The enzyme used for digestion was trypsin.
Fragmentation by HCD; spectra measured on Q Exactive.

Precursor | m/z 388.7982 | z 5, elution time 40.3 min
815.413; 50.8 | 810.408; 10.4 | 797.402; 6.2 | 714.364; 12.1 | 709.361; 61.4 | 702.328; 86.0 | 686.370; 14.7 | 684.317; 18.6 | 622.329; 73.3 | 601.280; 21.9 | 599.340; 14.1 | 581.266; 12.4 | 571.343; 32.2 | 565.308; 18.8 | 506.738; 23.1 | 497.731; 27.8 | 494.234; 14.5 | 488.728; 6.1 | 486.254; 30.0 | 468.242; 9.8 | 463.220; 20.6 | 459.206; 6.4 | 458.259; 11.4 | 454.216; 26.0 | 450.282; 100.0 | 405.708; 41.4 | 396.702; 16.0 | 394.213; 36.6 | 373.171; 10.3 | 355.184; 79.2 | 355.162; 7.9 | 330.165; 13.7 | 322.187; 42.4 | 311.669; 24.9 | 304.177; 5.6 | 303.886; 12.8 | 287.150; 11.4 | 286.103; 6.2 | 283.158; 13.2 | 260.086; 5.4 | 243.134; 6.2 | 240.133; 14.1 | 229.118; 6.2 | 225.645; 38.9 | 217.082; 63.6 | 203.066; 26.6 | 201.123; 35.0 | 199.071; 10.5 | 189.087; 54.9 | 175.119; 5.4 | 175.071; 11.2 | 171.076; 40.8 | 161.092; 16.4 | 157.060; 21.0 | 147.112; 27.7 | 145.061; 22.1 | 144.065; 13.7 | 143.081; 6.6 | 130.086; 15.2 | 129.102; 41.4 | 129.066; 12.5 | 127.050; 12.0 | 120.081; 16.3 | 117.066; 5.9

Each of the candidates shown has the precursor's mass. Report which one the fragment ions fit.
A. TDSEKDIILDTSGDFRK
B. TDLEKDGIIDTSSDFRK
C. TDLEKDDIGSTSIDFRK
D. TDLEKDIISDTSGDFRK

TDLEKDIISDTSGDFRK, candidate D. Matched b and y ion counts: 13 for A, 9 for B, 10 for C and 18 for D.

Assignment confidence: almost certain
Explained peaks:
117.066,internal SG-CO
120.081,immonium F
127.050,internal SG-H2O
129.102,y1-H2O+
130.086,y1-NH3+
145.061,internal SG
147.112,y1+
175.071,internal SD-CO
189.087,a2+
199.071,b2-H2O+
201.123,internal IS
203.066,internal SD
217.082,b2+
225.645,y3++
229.118,internal DL
243.134,internal LE
260.086,internal SGD
283.158,y4++
304.177,internal FR
311.669,y5++
330.165,b3+
355.162,internal EKD-H2O
355.184,y6++
373.171,internal EKD
396.702,y7-H2O++
405.708,y7++
450.282,y3+
454.216,y8-H2O++
459.206,b4+
463.220,y8++
486.254,internal DLEK
497.731,y9-H2O++
506.738,y9++
565.308,y4+
622.329,y5+
684.317,b6-H2O+
702.328,b6+
709.361,y6+
797.402,b7-H2O+
810.408,y7+
815.413,b7+